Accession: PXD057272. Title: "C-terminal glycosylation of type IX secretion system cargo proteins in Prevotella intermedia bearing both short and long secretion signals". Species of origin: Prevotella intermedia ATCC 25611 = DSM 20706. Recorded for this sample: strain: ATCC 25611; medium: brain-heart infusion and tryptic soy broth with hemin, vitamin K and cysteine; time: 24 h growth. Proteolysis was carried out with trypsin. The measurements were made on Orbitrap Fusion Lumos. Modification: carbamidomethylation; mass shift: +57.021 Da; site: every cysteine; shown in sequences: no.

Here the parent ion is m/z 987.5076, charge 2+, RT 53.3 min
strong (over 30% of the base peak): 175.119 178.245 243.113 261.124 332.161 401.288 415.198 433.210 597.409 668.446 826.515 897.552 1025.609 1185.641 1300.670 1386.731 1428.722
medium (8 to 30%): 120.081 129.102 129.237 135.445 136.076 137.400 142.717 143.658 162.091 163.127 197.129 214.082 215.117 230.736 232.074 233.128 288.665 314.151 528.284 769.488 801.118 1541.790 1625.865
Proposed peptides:
1) (ac)-FAATLQDCQAGTAPVLIR (prob. 0.85)
Formula: C86H140N24O27S; Theoretical neutral mass: 1973.0040 Da; Precursor mass error: -1.7 ppm; Matched intensity: 77%; Backbone bonds with an ion: 14 of 17; Neutral mass: 1973.001 Da; Order taken from the database: F1-A2, P14-V15
Fragment matches:
b4-H2O+: 415.198
y5+: 597.409
y12+: 1300.670
y13+: 1428.722
y8+: 826.515
y11+: 1185.641
y1+: 175.119
y9+: 897.552
b2-H2O+: 243.113
b2+: 261.124
b3+: 332.161
y6+: 668.446
y10+: 1025.609
b4+: 433.210
y3+: 401.288
a1+: 162.091
int. PV: 197.129
a2+: 233.128
b5-H2O+: 528.284
immonium F: 120.081
y7+: 769.488
b3-H2O+: 314.151